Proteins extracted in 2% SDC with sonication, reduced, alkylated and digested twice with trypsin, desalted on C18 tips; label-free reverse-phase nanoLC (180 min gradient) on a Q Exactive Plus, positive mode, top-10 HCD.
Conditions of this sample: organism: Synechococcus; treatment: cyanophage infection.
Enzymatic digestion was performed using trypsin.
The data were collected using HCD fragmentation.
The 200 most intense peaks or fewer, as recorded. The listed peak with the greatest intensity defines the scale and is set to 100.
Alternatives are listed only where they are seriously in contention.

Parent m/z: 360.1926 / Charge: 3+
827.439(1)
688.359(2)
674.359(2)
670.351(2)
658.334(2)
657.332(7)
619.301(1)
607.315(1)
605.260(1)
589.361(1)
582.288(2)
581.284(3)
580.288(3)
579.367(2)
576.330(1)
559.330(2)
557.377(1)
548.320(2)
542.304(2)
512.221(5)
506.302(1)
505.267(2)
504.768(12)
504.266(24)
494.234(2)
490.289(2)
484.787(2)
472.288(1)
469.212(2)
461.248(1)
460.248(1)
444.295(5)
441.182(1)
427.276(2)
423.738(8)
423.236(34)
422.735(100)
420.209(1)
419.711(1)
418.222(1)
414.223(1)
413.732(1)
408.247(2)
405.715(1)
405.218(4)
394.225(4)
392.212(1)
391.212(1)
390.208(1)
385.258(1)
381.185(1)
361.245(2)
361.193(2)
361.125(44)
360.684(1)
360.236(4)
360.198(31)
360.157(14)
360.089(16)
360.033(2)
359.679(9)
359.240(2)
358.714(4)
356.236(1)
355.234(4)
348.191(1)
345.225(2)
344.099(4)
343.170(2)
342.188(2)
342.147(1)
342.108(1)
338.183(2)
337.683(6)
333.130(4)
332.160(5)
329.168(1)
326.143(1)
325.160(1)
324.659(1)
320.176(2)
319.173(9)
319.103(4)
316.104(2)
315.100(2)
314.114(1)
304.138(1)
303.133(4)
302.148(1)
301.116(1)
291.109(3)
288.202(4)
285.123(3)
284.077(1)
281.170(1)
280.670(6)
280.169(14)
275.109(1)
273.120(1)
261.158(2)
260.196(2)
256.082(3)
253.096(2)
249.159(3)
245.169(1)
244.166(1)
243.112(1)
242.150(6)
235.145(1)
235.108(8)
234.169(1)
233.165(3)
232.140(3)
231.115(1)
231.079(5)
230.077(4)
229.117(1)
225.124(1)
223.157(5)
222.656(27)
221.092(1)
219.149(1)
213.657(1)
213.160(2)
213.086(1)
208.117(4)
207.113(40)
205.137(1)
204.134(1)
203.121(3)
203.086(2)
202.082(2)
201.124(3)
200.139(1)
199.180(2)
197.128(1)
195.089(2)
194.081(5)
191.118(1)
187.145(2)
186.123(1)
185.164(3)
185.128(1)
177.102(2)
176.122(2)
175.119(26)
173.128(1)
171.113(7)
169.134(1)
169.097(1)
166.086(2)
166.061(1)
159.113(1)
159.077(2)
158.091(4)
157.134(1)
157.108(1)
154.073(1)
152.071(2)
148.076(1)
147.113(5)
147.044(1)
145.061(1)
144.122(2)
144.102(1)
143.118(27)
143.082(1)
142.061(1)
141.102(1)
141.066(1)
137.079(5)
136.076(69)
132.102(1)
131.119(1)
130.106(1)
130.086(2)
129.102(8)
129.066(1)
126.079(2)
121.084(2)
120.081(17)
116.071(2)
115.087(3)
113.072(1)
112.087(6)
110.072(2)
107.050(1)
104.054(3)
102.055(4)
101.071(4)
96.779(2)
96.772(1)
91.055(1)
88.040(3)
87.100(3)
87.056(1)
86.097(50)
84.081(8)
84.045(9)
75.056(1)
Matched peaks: y1 (175.119) | y3^2+ (222.656) | y4 (559.330) | y4^2+ (280.169) | y5 (674.359) | y5^2+ (337.683) | y6^2+ (394.225) | y7^2+ (422.735) | y8^2+ (504.266) | b2 (235.108) | y1-H2O (157.108) | y1-NH3 (158.091) | y3-NH3 (427.276) | y4-NH3 (542.304) | y5-NH3 (657.332) | y5-NH3^2+ (329.168) | y7-NH3 (827.439) | y7-H2O^2+ (413.732) | y7-NH3^2+ (414.223) | a2 (207.113) | int GI-CO (143.118) | int GI (171.113) | int ID-CO (201.124) | int YG (221.092) | int ID (229.117) | imm(L/I) (86.097) | imm(D) (88.040) | imm(R-NH3) (112.087) | imm(Y) (136.076) | imm(L/I) isotope (87.100) | imm(Y) isotope (137.079) | int GI-CO isotope (144.122) | y1 isotope (176.122) | a2 isotope (208.117) | y3^2+ isotope (223.157) | y4^2+ isotope (280.670) | y4^2+ 2nd isotope (281.170) | y5^2+ isotope (338.183) | y7^2+ isotope (423.236) | y7^2+ 2nd isotope (423.738) | y8^2+ isotope (504.768) | y8^2+ 2nd isotope (505.267) | y5-NH3 isotope (658.334)
Leading candidate: AYGIDDLRR
P(correct): 99%
Not ruled out: none
Calculated mass: 1077.5567 Da; Precursor error: -0.7 ppm; Bonds covered: 7 of 8; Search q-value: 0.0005; Residues whose order the peaks leave open: L7-R8